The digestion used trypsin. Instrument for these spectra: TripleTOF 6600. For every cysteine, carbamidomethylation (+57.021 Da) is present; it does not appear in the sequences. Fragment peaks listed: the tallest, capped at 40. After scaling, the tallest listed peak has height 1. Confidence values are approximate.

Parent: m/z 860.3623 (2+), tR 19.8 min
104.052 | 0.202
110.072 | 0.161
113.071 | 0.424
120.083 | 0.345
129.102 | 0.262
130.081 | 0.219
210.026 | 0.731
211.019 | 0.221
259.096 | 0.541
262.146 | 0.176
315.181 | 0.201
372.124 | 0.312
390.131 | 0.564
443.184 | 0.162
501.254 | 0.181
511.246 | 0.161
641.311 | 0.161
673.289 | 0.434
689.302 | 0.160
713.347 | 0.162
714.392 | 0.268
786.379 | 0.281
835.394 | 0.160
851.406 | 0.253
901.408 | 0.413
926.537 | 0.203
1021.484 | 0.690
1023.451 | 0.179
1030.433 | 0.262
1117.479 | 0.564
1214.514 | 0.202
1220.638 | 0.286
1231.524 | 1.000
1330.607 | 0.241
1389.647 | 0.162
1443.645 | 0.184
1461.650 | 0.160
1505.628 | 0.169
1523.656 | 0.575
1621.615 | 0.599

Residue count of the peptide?
The peptide has 14 residues.

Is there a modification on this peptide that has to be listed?
Nope.

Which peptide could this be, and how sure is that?
1. EEMVNSEDLGDYYR [99%]

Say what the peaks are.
{"501.254": "y3", "673.289": "y5", "786.379": "y6", "901.408": "y7", "1030.433": "y8", "1117.479": "y9", "1231.524": "y10", "1330.607": "y11", "1461.650": "y12", "259.096": "b2", "390.131": "b3", "1214.514": "y10-NH3", "1443.645": "y12-H2O", "372.124": "b3-H2O", "104.052": "M immonium"}

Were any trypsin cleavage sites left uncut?
None present.

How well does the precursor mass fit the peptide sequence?
Referenced to the computed m/z of 860.3620, the error is +0.4 ppm.